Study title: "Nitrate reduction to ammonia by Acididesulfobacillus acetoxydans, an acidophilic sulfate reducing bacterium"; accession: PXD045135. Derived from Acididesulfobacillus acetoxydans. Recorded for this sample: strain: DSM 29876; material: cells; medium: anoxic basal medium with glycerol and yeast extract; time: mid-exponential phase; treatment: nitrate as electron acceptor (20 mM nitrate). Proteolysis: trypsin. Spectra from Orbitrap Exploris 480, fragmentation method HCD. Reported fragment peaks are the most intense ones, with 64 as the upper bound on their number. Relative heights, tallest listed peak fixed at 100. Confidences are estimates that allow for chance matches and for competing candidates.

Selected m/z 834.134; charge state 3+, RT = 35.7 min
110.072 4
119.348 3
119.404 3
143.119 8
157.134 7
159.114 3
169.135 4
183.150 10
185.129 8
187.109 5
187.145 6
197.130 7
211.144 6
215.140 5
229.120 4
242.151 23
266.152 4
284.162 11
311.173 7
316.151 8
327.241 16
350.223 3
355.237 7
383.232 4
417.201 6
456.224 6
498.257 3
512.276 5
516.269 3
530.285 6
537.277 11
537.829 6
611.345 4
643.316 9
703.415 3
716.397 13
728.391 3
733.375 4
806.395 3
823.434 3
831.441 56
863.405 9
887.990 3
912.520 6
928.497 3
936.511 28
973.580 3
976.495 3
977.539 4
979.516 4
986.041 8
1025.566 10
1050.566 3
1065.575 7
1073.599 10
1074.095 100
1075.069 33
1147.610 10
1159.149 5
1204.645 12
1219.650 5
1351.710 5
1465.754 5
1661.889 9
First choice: LTSVEVPIPVNFGPAFEGETIRK (90%)
PTMs: none | Formula: C115H182N28O34 | Intensity explained: 37% | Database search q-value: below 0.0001 | Protein: CO-methylating acetyl-CoA synthase (DEACI_1304, A0A8S0WGF2) | Residues: 310-332 | Taxon: Acididesulfobacillus acetoxydans | Measured neutral mass: 2499.380 Da | Order taken from the database: L1-T2, S3-E5, P9-V10, A15-E17, G18-K23
Ions assigned: 187.145 = a2, 197.130 = b2-H2O, 215.140 = b2, 284.162 = b3-H2O, 311.173 = internal PVN, 316.151 = internal SVE, 383.232 = b4-H2O, 417.201 = internal TSVE, 512.276 = b5-H2O, 530.285 = b5, 611.345 = b6-H2O, 703.415 = y6, 733.375 = y13 2+, 831.441 = y15 2+, 887.990 = y16 2+, 936.511 = y17 2+, 977.539 = y18-NH3 2+, 986.041 = y18 2+, 1050.566 = y9, 1147.610 = y10, 1204.645 = y11, 1351.710 = y12, 1465.754 = y13, 1661.889 = y15
Likely also present: ALGIPPEIRVPALTPLGYPNQER [z=3] - 185.129 = b2, 242.151 = b3, 355.237 = b4, 643.316 = y5, 863.405 = y7, 976.495 = y8